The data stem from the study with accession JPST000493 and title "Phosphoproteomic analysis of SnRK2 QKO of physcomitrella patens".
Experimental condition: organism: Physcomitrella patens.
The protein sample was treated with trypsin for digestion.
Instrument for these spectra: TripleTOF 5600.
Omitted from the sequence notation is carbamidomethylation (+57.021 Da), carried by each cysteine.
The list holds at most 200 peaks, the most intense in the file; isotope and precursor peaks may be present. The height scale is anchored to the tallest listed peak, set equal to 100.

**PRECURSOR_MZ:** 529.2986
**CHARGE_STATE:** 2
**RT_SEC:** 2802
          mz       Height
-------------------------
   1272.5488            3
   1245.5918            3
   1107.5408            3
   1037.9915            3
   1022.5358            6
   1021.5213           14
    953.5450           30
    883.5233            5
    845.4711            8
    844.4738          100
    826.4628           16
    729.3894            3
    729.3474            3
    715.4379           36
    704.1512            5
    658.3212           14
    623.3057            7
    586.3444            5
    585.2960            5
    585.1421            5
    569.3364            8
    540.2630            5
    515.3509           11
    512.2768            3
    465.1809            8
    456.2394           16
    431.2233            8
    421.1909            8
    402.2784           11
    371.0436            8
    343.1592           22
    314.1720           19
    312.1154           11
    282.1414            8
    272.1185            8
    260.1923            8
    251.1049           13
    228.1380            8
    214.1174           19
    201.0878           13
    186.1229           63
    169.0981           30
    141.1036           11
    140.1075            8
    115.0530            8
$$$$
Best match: NVEAEIAALK
Confidence: 0.99
Precursor error: +1.1 ppm; Matched intensity: 52%; Bonds covered: 4 of 9; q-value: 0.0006; Measured neutral mass: 1056.583 Da; Order taken from the database: N1-V2, A4-E5, I6-A8, L9-K10
What each peak is: 186.1229 (a2); 201.0878 (EA internal); 214.1174 (b2); 260.1923 (y2); 314.1720 (AEI internal); 343.1592 (b3); 515.3509 (y5); 715.4379 (y7); 826.4628 (y8-18); 844.4738 (y8); 845.4711 (y8 isotope)